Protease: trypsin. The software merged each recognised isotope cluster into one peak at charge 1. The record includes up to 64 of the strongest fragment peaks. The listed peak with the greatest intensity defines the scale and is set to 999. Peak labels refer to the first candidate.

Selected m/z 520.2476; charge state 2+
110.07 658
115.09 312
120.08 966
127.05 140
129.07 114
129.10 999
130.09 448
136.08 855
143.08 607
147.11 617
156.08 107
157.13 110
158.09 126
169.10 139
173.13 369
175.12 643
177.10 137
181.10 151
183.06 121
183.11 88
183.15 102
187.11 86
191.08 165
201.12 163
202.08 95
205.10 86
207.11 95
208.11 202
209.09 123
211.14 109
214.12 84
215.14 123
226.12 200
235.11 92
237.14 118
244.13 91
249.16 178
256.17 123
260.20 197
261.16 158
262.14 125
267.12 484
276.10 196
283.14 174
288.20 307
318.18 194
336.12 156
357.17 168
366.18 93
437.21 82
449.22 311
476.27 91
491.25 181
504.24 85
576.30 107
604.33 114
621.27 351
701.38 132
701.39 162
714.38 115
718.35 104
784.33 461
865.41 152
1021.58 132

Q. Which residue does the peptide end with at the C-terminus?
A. Lysine (K).

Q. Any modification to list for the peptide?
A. None to report.

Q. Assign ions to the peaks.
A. 147.11 is y1; 261.16 is y2; 318.18 is y3; 449.22 is y4; 621.27 is y6; 784.33 is y7; 143.08 is b2; 256.17 is b3; 129.10 is y1-H2O; 130.09 is y1-NH3; 244.13 is y2-NH3; 115.09 is a2; 336.12 is YGD internal; 136.08 is imm(Y)

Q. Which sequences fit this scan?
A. AAIYGDMGNK (prob. 0.99)

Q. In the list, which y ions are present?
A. y1, y2, y3, y4, y6 and y7.

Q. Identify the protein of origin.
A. Purple acid phosphatase (SFRICE_000475, A0A2H1V5D2, Spodoptera frugiperda), residues 556 to 565 (not unique: other genes encoding it, 3).

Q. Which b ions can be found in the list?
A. b2 and b3.

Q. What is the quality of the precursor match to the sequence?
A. Using the theoretical m/z of 520.2475, one obtains an error of +0.2 ppm.